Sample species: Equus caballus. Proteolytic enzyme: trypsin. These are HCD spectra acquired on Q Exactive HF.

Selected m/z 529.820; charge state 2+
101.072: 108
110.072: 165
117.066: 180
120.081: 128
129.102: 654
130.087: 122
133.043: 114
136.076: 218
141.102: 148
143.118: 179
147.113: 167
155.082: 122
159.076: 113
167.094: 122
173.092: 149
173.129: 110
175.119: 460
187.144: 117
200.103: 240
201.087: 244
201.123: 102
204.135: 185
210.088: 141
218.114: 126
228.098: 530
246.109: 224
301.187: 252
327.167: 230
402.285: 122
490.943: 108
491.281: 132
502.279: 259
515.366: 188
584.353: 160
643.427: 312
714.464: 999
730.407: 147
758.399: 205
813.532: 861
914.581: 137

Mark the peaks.
m/z 175.12: y1
m/z 402.29: y3
m/z 515.37: y4
m/z 643.43: y5
m/z 714.46: y6
m/z 813.53: y7
m/z 914.58: y8
m/z 246.11: b2
m/z 228.10: b2-H2O
m/z 327.17: b3-H2O
m/z 117.07: a1
m/z 218.11: a2
m/z 173.13: TV-CO internal
m/z 200.10: AQ internal
m/z 201.12: TV internal
m/z 101.07: immonium Q

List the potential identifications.
[Carbamidomethyl]-STVAQLVKR (fairly confident)

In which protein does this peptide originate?
ATP synthase subunit alpha (ATP5F1A, F6XUJ2), residues 254 to 262; the same sequence is also encoded elsewhere (other genes: 1).

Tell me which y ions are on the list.
y1, y3, y4, y5, y6, y7 and y8.